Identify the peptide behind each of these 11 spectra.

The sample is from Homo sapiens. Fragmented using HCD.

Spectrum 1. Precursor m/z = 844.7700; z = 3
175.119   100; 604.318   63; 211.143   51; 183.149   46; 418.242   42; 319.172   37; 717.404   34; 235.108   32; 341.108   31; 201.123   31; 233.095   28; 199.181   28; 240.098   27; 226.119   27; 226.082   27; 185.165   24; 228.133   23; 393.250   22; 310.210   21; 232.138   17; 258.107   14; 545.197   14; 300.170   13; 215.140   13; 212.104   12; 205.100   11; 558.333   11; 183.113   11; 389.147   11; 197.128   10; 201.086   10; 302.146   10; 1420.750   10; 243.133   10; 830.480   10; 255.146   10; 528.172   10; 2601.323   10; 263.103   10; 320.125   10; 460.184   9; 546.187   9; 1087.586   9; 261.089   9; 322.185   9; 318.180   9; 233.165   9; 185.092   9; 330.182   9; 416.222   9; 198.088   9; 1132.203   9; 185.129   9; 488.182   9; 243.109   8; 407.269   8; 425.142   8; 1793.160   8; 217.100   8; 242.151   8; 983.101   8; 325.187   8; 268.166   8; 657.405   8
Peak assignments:
m/z 175.119: y1
m/z 226.082: b2-18
m/z 232.138: y2
m/z 302.146: y3-17
m/z 310.210: internal PLV
m/z 318.180: internal FGL
m/z 319.172: y3
m/z 320.125: internal DFG
m/z 325.187: internal VQP
m/z 341.108: b3-18
m/z 389.147: internal MEQ
m/z 418.242: y4
m/z 488.182: b4-18
m/z 545.197: b5-18
m/z 546.187: b5-17
m/z 604.318: y5
m/z 717.404: y6
m/z 830.480: y7
m/z 1087.586: y9
Peptide: ENDFGLVQPLVTMEQLLWVSGR at M+1
P(correct): 90%
Molecular formula: C114H179N29O34S
Organism: Homo sapiens
Neutral mass: 2531.288 Da (M+1 peak)
Stretches of unproven order: E1-M13, E14-Q15

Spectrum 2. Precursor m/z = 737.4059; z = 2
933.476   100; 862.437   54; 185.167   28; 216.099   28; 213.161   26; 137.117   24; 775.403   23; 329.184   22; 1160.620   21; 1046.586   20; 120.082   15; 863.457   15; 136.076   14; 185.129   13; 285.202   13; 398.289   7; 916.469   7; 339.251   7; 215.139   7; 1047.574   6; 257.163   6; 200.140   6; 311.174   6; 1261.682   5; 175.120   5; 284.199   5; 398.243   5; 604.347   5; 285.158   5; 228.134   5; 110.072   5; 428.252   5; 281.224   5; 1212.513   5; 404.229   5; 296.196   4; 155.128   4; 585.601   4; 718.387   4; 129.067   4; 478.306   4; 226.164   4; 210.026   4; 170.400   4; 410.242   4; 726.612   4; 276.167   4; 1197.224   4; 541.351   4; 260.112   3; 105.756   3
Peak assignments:
m/z 175.120: y1
m/z 185.129: internal IA
m/z 185.167: a2
m/z 200.140: internal NI-28
m/z 213.161: b2
m/z 215.139: internal LT
m/z 216.099: internal TN
m/z 228.134: internal NI
m/z 276.167: y2
m/z 296.196: b3-18
m/z 311.174: internal LTN-18
m/z 329.184: internal LTN
m/z 404.229: y3
m/z 410.242: b4-18
m/z 428.252: b4
m/z 604.347: y5
m/z 718.387: y6
m/z 775.403: y7
m/z 862.437: y8
m/z 933.476: y9
m/z 1160.620: y11
Peptide: VLTNIASGNSLQTR
P(correct): 99%
Molecular formula: C61H108N20O22
Precursor mass error: +1.7 ppm
Organism: Homo sapiens
Neutral mass: 1472.797 Da
Stretches of unproven order: V1-L2, S10-L11

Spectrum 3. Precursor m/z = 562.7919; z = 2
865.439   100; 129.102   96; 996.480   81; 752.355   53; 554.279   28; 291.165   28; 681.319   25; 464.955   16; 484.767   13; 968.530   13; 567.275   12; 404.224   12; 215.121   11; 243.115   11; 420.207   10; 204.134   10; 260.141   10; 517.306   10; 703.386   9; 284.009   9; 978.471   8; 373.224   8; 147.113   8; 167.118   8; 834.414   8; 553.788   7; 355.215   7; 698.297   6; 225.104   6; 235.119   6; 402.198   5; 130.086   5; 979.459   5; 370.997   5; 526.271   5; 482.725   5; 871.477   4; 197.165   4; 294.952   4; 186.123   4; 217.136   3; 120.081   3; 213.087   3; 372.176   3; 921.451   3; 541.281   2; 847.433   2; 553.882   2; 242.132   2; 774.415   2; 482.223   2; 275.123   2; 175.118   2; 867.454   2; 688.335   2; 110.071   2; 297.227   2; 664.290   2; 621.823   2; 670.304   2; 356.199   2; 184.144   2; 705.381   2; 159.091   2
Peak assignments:
m/z 120.081: imm. F
m/z 129.102: y1-18
m/z 130.086: y1-17
m/z 147.113: y1
m/z 186.123: y2-18
m/z 204.134: y2
m/z 242.132: b2-18
m/z 243.115: b2-17
m/z 260.141: b2
m/z 291.165: y3
m/z 355.215: b3-18
m/z 356.199: b3-17
m/z 373.224: b3
m/z 402.198: y4-18
m/z 420.207: y4
m/z 541.281: b5-17
m/z 553.788: p-18^2
m/z 554.279: p-17^2
m/z 567.275: y5
m/z 664.290: y6-17
m/z 681.319: y6
m/z 752.355: y7
m/z 834.414: b7
m/z 847.433: y8-18
m/z 865.439: y8
m/z 921.451: b8
m/z 978.471: b9
m/z 979.459: y9-17
m/z 996.480: y9
Peptide: KMLANFESGK
P(correct): 99%
Molecular formula: C49H81N13O15S
Precursor mass error: -0.3 ppm
Organism: Homo sapiens
Neutral mass: 1123.569 Da
Stretches of unproven order: none

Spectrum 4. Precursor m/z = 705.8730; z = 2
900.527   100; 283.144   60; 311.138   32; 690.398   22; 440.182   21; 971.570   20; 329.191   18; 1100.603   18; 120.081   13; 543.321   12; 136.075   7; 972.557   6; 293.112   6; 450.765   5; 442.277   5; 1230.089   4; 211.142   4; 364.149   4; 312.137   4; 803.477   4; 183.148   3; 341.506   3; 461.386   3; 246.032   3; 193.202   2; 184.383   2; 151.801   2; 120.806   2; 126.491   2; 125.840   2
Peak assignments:
m/z 120.081: imm. F
m/z 136.075: imm. Y
m/z 183.148: internal PI-28
m/z 211.142: internal PI
m/z 283.144: a2
m/z 293.112: internal YE
m/z 311.138: b2
m/z 329.191: y3
m/z 364.149: internal YEA
m/z 440.182: b3
m/z 442.277: y4
m/z 450.765: y8^2
m/z 543.321: y5
m/z 690.398: y6
m/z 803.477: y7
m/z 900.527: y8
m/z 971.570: y9
m/z 1100.603: y10
Peptide: FYEAPIFTIPGR
P(correct): 99%
Molecular formula: C69H99N15O17
Precursor mass error: -2.0 ppm
Organism: Homo sapiens
Neutral mass: 1409.731 Da
Stretches of unproven order: F1-Y2, P10-R12

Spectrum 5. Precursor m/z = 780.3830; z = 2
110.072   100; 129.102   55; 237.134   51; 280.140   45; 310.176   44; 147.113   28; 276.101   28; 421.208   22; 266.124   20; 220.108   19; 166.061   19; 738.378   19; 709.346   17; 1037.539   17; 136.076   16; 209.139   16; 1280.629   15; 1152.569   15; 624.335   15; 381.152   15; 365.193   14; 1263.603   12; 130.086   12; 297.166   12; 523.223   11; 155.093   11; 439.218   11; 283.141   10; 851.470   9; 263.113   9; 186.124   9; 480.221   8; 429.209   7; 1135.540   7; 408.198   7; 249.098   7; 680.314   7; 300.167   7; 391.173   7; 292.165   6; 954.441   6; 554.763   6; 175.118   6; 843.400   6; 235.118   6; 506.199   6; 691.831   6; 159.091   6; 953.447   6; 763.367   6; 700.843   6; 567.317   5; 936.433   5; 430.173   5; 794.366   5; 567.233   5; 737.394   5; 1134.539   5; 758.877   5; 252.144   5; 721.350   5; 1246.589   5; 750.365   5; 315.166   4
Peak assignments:
m/z 110.072: imm. H
m/z 129.102: y1-18
m/z 130.086: y1-17
m/z 136.076: imm. Y
m/z 147.113: y1
m/z 159.091: imm. W
m/z 186.124: internal GK
m/z 252.144: a2
m/z 266.124: internal HQ
m/z 280.140: b2
m/z 292.165: y2-18
m/z 300.167: internal NGK
m/z 310.176: y2
m/z 315.166: internal GKE
m/z 381.152: internal HQD
m/z 391.173: b3-17
m/z 408.198: b3
m/z 421.208: y3-18
m/z 429.209: internal NGKE
m/z 430.173: internal QDW
m/z 439.218: y3
m/z 506.199: b4-17
m/z 523.223: b4
m/z 567.233: internal HQDW
m/z 567.317: y4
m/z 624.335: y5
m/z 709.346: y11^2
m/z 721.350: y6-17
m/z 738.378: y6
m/z 851.470: y7
m/z 936.433: b7
m/z 1037.539: y8
m/z 1135.540: y9-17
m/z 1152.569: y9
m/z 1263.603: y10-17
m/z 1280.629: y10
Peptide: (+43.01)-VHQDWLNGKEYK
P(correct): 99%
Molecular formula: C70H102N20O21
Precursor mass error: -0.9 ppm
Organism: Homo sapiens
Neutral mass: 1558.751 Da
Stretches of unproven order: none

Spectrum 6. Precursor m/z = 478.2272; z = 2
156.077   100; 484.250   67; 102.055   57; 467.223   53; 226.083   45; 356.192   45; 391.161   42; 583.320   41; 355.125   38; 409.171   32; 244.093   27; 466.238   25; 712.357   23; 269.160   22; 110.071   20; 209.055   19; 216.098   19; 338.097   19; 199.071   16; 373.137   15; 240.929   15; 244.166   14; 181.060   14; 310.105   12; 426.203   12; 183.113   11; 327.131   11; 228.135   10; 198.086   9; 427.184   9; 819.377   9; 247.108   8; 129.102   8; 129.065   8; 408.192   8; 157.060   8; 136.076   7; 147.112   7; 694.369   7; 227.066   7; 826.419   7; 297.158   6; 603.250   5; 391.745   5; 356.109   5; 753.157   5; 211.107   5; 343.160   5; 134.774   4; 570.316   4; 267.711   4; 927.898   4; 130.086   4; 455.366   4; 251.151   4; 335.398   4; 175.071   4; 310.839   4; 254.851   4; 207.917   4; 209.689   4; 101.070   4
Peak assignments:
m/z 101.070: imm. Q
m/z 102.055: a1
m/z 110.071: imm. H
m/z 156.077: y1
m/z 216.098: a2
m/z 226.083: b2-18
m/z 227.066: b2-17
m/z 228.135: internal VQ
m/z 244.093: b2
m/z 251.151: y2-18
m/z 269.160: y2
m/z 343.160: internal NEV
m/z 355.125: b3-18
m/z 356.109: b3-17
m/z 356.192: y3
m/z 373.137: b3
m/z 466.238: y4-18
m/z 467.223: y4-17
m/z 484.250: y4
m/z 583.320: y5
m/z 712.357: y6
Peptide: ENEVQSLH
P(correct): 99%
Molecular formula: C39H62N12O16
Precursor mass error: -0.9 ppm
Organism: Homo sapiens
Neutral mass: 954.440 Da
Stretches of unproven order: E1-N2

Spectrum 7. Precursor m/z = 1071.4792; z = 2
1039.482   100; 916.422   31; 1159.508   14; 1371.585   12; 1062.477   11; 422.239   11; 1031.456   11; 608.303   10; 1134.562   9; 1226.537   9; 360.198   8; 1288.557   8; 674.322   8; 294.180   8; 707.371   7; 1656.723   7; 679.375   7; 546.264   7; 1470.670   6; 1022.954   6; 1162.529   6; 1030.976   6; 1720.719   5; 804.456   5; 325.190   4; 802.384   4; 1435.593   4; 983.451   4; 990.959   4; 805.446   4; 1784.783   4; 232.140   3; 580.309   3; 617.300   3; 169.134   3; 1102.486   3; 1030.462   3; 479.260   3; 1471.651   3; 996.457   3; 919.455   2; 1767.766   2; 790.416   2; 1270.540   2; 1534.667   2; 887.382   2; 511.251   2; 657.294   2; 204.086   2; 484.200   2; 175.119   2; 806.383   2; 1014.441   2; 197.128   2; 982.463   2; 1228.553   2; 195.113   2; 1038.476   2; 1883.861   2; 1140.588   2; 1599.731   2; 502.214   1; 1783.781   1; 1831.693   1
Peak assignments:
m/z 169.134: internal PV-28
m/z 175.119: y1
m/z 195.113: b2
m/z 197.128: internal PV
m/z 232.140: y2
m/z 294.180: b3
m/z 325.190: internal PVQ
m/z 360.198: y3
m/z 422.239: b4
m/z 479.260: b5
m/z 511.251: internal PVQGE
m/z 546.264: y5
m/z 580.309: a6
m/z 608.303: b6
m/z 617.300: y6
m/z 657.294: y7-17
m/z 674.322: y7
m/z 679.375: a7
m/z 707.371: b7
m/z 802.384: y8
m/z 916.422: y9
m/z 919.455: b9-64
m/z 983.451: b9
m/z 990.959: y20-64^2
m/z 1022.954: y20^2
m/z 1031.456: y10
m/z 1039.482: p-64^2
m/z 1062.477: p-18^2
m/z 1102.486: y11
m/z 1159.508: y12
m/z 1226.537: b12
m/z 1270.540: y13-18
m/z 1288.557: y13
m/z 1371.585: y14-64
m/z 1435.593: y14
m/z 1534.667: y15
m/z 1656.723: y17-64
m/z 1720.719: y17
m/z 1784.783: y18-64
Peptide: PPVQGEVM(+15.99)EGADNQGAGEQGR
P(correct): 99%
Molecular formula: C85H136N28O35S
Precursor mass error: -0.2 ppm
Organism: Homo sapiens
Neutral mass: 2140.944 Da
Stretches of unproven order: G17-E18

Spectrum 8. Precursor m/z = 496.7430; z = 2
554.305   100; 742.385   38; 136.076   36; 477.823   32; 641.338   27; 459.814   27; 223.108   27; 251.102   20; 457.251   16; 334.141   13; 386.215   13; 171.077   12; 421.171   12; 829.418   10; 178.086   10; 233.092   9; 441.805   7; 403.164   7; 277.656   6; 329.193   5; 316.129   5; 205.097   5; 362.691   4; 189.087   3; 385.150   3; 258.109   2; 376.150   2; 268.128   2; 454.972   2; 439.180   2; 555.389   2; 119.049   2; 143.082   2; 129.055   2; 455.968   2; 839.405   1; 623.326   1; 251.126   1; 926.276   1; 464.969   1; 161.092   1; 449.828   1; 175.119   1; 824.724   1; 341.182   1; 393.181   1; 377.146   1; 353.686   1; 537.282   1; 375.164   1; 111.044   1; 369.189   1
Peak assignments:
m/z 136.076: imm. Y
m/z 161.092: internal ST-28
m/z 171.077: internal ST-18
m/z 175.119: y1
m/z 189.087: internal ST
m/z 223.108: a2
m/z 233.092: b2-18
m/z 251.102: b2
m/z 277.656: y6^2
m/z 329.193: y3
m/z 334.141: b3-18
m/z 362.691: y8-18^2
m/z 369.189: y4-17
m/z 386.215: y4
m/z 421.171: b4-18
m/z 439.180: b4
m/z 457.251: y5
m/z 537.282: y6-17
m/z 554.305: y6
m/z 623.326: y7-18
m/z 641.338: y7
m/z 742.385: y8
m/z 829.418: y9
Peptide: YSTSPAGPGR
P(correct): 99%
Molecular formula: C42H65N13O15
Precursor mass error: -0.9 ppm
Organism: Homo sapiens
Neutral mass: 991.471 Da
Stretches of unproven order: P8-G9

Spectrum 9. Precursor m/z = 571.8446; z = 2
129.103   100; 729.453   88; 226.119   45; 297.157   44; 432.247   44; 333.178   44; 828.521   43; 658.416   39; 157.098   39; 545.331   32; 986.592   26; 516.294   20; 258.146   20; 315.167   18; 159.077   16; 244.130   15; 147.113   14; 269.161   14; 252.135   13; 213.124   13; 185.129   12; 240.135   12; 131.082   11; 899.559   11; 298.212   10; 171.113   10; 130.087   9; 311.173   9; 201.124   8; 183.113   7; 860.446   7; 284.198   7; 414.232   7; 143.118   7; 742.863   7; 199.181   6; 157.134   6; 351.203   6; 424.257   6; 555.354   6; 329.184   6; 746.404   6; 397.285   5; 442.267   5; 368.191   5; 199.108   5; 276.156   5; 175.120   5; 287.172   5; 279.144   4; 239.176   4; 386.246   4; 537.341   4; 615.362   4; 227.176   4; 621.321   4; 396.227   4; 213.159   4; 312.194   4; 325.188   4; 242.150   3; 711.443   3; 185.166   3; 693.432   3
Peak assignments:
m/z 129.103: a2
m/z 130.087: y1-17
m/z 131.082: internal SA-28
m/z 143.118: internal AV-28
m/z 147.113: y1
m/z 157.098: b2
m/z 157.134: internal AL-28
m/z 159.077: internal SA
m/z 171.113: internal AV
m/z 185.129: internal AL
m/z 185.166: internal LV-28
m/z 199.181: internal LL-28
m/z 213.159: internal LV
m/z 226.119: b3-18
m/z 227.176: internal LL
m/z 242.150: internal AVA
m/z 244.130: b3
m/z 258.146: y2-18
m/z 276.156: y2
m/z 284.198: internal VAL
m/z 287.172: a4
m/z 297.157: b4-18
m/z 298.212: internal ALL
m/z 315.167: b4
m/z 329.184: internal SAVA
m/z 333.178: y3
m/z 396.227: b5-18
m/z 397.285: internal VALL
m/z 414.232: b5
m/z 432.247: y4
m/z 545.331: y5
m/z 658.416: y6
m/z 693.432: b8-18
m/z 711.443: b8
m/z 729.453: y7
m/z 828.521: y8
m/z 899.559: y9
m/z 986.592: y10
Peptide: GVSAVALLVGEK
P(correct): 99%
Molecular formula: C51H91N13O16
Precursor mass error: +3.5 ppm
Organism: Homo sapiens
Neutral mass: 1141.675 Da
Stretches of unproven order: G1-V2

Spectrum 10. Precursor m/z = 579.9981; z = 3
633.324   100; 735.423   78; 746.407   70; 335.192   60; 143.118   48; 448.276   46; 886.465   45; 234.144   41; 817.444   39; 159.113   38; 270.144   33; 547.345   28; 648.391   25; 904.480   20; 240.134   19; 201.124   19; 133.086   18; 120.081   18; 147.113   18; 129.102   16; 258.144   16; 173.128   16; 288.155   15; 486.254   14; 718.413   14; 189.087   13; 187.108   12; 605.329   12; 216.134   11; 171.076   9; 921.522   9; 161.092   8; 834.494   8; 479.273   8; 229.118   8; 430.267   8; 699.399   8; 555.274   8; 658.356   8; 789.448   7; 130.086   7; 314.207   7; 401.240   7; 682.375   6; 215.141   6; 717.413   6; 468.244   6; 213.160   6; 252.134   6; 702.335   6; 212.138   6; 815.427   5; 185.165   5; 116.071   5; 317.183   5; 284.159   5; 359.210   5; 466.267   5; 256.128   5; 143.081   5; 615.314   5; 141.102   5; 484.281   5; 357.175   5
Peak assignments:
m/z 120.081: imm. F
m/z 129.102: y1-18
m/z 130.086: y1-17
m/z 147.113: y1
m/z 159.113: internal SV-28
m/z 161.092: internal ST-28
m/z 171.076: internal ST-18
m/z 173.128: internal TV-28
m/z 185.165: internal VL-28
m/z 187.108: internal SV
m/z 189.087: internal ST
m/z 201.124: internal TV
m/z 213.160: internal VL
m/z 215.141: a2
m/z 216.134: y2-18
m/z 229.118: internal LD
m/z 234.144: y2
m/z 240.134: internal ASV-18
m/z 258.144: internal ASV
m/z 270.144: internal VST-18
m/z 288.155: internal VST
m/z 314.207: internal TVL
m/z 317.183: y3-18
m/z 335.192: y3
m/z 359.210: y7-18^2
m/z 401.240: internal STVL
m/z 430.267: y4-18
m/z 448.276: y4
m/z 468.244: b4-18
m/z 486.254: b4
m/z 547.345: y5
m/z 605.329: a5
m/z 615.314: b5-18
m/z 633.324: b5
m/z 648.391: y6
m/z 717.413: y7-18
m/z 718.413: a6
m/z 735.423: y7
m/z 746.407: b6
m/z 789.448: a7
m/z 817.444: b7
m/z 834.494: y8
m/z 886.465: b8-18
m/z 904.480: b8
m/z 921.522: y9
Peptide: (+42.01)-SLDKFLASVSTVLTSK
P(correct): 99%
Molecular formula: C78H132N18O26
Precursor mass error: +9.5 ppm
Organism: Homo sapiens
Neutral mass: 1736.972 Da
Stretches of unproven order: S1-K4

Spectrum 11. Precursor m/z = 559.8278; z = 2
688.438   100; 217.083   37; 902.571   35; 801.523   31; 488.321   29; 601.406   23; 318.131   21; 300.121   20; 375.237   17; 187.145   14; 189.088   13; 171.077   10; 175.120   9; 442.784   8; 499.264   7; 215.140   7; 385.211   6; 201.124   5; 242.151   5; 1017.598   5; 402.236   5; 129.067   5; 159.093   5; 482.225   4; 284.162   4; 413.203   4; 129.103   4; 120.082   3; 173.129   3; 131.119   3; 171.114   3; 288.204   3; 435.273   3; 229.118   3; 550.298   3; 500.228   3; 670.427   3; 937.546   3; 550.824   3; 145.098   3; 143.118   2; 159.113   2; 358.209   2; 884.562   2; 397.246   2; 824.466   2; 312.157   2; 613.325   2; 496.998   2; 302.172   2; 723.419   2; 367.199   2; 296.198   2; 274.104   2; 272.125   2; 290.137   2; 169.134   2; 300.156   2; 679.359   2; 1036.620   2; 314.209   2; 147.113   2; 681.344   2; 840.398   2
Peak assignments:
m/z 173.129: internal LS-28
m/z 175.120: y1
m/z 187.145: internal TL-28
m/z 189.088: a2
m/z 201.124: internal LS
m/z 215.140: internal TL
m/z 217.083: b2
m/z 284.162: internal TLS-18
m/z 288.204: y2
m/z 290.137: a3
m/z 296.198: internal LSL-18
m/z 300.121: b3-18
m/z 302.172: internal TLS
m/z 314.209: internal LSL
m/z 318.131: b3
m/z 358.209: y3-17
m/z 375.237: y3
m/z 413.203: b4-18
m/z 442.784: y8-18^2
m/z 488.321: y4
m/z 550.824: p-18^2
m/z 601.406: y5
m/z 613.325: b6-18
m/z 670.427: y6-18
m/z 688.438: y6
m/z 801.523: y7
m/z 884.562: y8-18
m/z 902.571: y8
m/z 1017.598: y9
Peptide: TDTLSLLSLR
P(correct): 99%
Molecular formula: C48H87N13O17
Precursor mass error: +6.0 ppm
Organism: Homo sapiens
Neutral mass: 1117.641 Da
Stretches of unproven order: none